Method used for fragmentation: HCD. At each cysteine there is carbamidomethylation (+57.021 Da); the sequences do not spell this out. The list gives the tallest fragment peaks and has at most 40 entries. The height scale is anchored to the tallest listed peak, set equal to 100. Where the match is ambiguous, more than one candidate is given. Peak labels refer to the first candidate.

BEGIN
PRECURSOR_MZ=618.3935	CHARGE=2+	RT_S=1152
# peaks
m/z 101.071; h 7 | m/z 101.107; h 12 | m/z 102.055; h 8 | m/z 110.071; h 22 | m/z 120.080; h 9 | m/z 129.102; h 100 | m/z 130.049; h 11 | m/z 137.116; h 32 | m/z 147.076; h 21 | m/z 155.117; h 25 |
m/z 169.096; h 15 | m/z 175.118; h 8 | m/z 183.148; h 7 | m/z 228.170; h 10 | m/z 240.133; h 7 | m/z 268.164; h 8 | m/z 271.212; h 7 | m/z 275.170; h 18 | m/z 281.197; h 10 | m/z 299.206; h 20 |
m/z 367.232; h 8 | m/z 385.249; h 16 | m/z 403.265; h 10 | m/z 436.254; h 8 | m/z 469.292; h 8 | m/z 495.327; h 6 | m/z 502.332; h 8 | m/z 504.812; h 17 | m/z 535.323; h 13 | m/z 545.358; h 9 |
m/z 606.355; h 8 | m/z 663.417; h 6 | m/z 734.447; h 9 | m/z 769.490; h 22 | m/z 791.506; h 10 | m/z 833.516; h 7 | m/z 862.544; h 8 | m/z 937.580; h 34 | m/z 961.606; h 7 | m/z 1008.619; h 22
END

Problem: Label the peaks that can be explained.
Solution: 147.08 [y1 +Q], 275.17 [y2 +K], 403.27 [y3 +K], 502.33 [y4 +V], 769.49 [y7 +PAV], 385.25 [y7^2], 937.58 [y9 +PA], 469.29 [y9^2], 1008.62 [y10 +A], 504.81 [y10^2], 228.17 [b2 +KV], 299.21 [b3 +A], 734.45 [b8], 833.52 [b9 +V], 545.36 [b11^2 +KK], 130.05 [y1-17], 281.20 [b3-18], 101.11 [a1], 271.21 [a3], 169.10 [AP internal], 240.13 [APA internal], 268.16 [VAP internal], 367.23 [PAVV internal], 436.25 [PAPAV internal], 495.33 [PAVVK internal], 535.32 [PAPAVV internal], 101.07 [Q immonium]

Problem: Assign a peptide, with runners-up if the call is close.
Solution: {"KVAPAPAVVKKQ": "secure, 99%"}